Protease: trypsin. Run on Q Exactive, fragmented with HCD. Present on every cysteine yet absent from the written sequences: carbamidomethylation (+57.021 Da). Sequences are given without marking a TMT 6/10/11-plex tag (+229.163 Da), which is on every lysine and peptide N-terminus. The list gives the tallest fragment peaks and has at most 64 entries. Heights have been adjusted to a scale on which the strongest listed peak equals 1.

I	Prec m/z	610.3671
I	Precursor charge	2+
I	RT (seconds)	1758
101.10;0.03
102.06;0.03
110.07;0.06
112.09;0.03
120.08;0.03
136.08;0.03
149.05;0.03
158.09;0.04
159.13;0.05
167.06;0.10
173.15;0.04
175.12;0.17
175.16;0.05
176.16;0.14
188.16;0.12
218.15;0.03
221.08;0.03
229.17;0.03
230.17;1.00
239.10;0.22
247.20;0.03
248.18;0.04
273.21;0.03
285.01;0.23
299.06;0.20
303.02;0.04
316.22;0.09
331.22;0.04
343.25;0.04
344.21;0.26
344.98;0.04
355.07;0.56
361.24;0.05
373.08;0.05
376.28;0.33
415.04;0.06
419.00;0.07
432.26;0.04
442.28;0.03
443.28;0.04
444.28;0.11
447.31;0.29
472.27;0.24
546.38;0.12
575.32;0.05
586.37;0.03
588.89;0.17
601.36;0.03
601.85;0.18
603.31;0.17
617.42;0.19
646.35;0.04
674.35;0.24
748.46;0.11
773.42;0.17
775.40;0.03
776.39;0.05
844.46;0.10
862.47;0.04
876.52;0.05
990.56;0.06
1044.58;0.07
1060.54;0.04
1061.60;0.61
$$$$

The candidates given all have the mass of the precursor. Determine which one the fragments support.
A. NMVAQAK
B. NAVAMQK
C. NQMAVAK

Pick C, NQMAVAK.

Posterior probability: 0.99
Annotated peaks:
tag ion	230.17
y1	376.28
y2	447.31
b1	344.21
b2	472.27
b4	674.35
y4	617.42
precursor-NH3^2+	601.85
b5	773.42
b3	603.31
y3	546.38
y5	748.46
a2	444.28
b6	844.46
a1	316.22
a3	575.32
y6	876.52
a4	646.35
precursor-H2O^2+	601.36